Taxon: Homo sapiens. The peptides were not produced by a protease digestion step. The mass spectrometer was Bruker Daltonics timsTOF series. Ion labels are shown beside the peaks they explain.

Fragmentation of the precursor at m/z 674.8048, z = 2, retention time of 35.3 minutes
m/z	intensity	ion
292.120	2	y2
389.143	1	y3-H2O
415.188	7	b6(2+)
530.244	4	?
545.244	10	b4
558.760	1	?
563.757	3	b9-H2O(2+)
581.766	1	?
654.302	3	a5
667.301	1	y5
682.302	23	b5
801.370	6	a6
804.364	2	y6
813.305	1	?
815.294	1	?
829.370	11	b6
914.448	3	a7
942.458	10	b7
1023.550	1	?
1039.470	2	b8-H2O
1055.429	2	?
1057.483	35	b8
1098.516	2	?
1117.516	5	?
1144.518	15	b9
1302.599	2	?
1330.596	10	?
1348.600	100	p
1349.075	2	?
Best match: RQMEHFLDSW [very strong]
Elemental formula: C60H85N17O17S | Calculated mass: 1347.6030 Da | Bonds covered: 6 of 9 | Source protein: E3 ubiquitin-protein ligase RNF213 (RNF213, Q63HN8) | Residues: 1678-1687 | Measured neutral mass: 1347.595 Da | Order taken from the database: R1-E4